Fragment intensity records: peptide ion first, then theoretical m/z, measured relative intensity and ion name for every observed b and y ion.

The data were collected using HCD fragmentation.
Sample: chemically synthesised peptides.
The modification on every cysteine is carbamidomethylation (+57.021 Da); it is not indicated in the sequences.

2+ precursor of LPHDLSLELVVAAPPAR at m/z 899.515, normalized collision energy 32
<peaks>
175.12 | 14 = y1
211.14 | 12 = b2
343.21 | 8 = y3
348.20 | 21 = b3
440.26 | 100 = y4
463.23 | 37 = b4
511.30 | 32 = y5
576.31 | 15 = b5
582.34 | 42 = y6
663.35 | 11 = b6
681.40 | 55 = y7
776.43 | 5 = b7
780.47 | 43 = y8
794.45 | 61 = y15++
842.97 | 17 = y16++
893.56 | 47 = y9
905.47 | 18 = b8
1018.56 | 10 = b9
1022.60 | 56 = y10
1117.63 | 10 = b10
1135.68 | 39 = y11
1216.69 | 4 = b11
1222.72 | 70 = y12
1287.73 | 5 = b12
1335.80 | 48 = y13
1358.77 | 6 = b13
1450.83 | 59 = y14
1587.89 | 28 = y15
</peaks>

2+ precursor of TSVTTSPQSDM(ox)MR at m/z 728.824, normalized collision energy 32
<peaks>
175.12 | 4 = y1
189.09 | 26 = b2
288.16 | 15 = b3
306.16 | 2 = y2
389.20 | 19 = b4
440.69 | 32 = y7++
453.19 | 10 = y3
484.20 | 9 = y8++
490.25 | 1 = b5
568.22 | 4 = y4
577.28 | 2 = b6
585.25 | 2 = y10++
655.25 | 13 = y5
783.31 | 6 = y6
880.37 | 100 = y7
967.40 | 52 = y8
1004.45 | 26 = b10
1068.44 | 38 = y9
1151.49 | 2 = b11
1169.49 | 38 = y10
1268.56 | 5 = y11
</peaks>

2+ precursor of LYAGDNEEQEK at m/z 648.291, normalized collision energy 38
<peaks>
147.11 | 18 = y1
276.16 | 20 = y2
277.15 | 100 = b2
348.19 | 5 = b3
404.21 | 37 = y3
405.21 | 5 = b4
533.26 | 43 = y4
662.30 | 18 = y5
776.34 | 34 = y6
891.37 | 14 = y7
892.37 | 4 = b8
948.39 | 59 = y8
1019.43 | 87 = y9
1020.43 | 30 = b9
1182.49 | 12 = y10
</peaks>

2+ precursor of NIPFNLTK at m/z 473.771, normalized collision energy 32
<peaks>
147.11 | 14 = y1
228.13 | 35 = b2
248.16 | 10 = y2
360.21 | 49 = y6++
361.24 | 6 = y3
472.26 | 15 = b4
475.29 | 20 = y4
586.30 | 1 = b5
622.36 | 20 = y5
719.41 | 100 = y6
</peaks>